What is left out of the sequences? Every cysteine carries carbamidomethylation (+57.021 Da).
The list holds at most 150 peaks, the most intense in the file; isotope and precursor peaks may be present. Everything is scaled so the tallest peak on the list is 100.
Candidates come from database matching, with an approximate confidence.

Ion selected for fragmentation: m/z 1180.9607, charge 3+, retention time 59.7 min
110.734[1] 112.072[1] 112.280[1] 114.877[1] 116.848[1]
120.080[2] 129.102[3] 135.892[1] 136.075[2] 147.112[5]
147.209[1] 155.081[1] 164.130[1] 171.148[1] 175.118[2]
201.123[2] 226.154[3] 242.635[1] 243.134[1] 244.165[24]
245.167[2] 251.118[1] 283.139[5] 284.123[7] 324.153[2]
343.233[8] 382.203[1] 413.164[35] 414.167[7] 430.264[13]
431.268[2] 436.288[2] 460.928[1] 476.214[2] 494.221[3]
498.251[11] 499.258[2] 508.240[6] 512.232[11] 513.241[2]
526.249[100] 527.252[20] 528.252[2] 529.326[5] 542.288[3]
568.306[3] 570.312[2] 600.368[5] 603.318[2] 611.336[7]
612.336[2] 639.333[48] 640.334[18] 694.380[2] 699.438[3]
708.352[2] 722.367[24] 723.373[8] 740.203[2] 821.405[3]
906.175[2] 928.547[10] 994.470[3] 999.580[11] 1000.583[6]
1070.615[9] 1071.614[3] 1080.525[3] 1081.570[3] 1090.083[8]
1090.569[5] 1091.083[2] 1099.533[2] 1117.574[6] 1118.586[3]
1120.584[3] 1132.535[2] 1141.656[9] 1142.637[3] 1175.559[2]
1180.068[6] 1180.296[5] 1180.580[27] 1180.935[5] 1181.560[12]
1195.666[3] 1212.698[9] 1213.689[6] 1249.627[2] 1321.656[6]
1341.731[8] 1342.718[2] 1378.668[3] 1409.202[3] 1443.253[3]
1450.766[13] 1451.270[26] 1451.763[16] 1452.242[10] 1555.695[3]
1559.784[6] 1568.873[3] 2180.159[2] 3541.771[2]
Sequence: [+42.0106]-GGEELLPPESTPIPANLSQNLEAAAATQVAVSVPK (prob. 0.90)
PTMs: acetylation on the N-terminus
Monoisotopic mass: 3539.8359 Da
Mass error: +6.9 ppm
Backbone bonds with an ion: 14 of 34
Source protein: Eukaryotic translation initiation factor 4 gamma 1 (EIF4G1, Q04637)
Position in protein: 479-513
Order not shown by the fragments: G1-L6, P7-I13, P14-L21, T27-Q28, A30-V31
Assigned peaks: 129.10 -> y1-H2O+; 147.11 -> y1+; 226.15 -> y2-H2O+; 244.17 -> y2+; 245.17 -> y2+ isotope; 283.14 -> int PAN; 324.15 -> int PPE; 343.23 -> y3+; 430.26 -> y4+; 431.27 -> y4+ isotope; 512.23 -> int PPEST; 600.37 -> y6+; 699.44 -> y7+; 928.55 -> y9+; 999.58 -> y10+; 1000.58 -> y10+ isotope; 1070.62 -> y11+; 1071.61 -> y11+ isotope; 1081.57 -> y22-NH3++; 1090.08 -> y22++; 1141.66 -> y12+; 1195.67 -> y13-NH3+; 1212.70 -> y13+; 1341.73 -> y14+; 1450.77 -> y29++; 1451.27 -> y29++ isotope; 1451.76 -> y29++ 2nd isotope

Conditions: The sample analysed here came from Homo sapiens. Cleavage enzyme: trypsin. The experiment used HCD for fragmentation.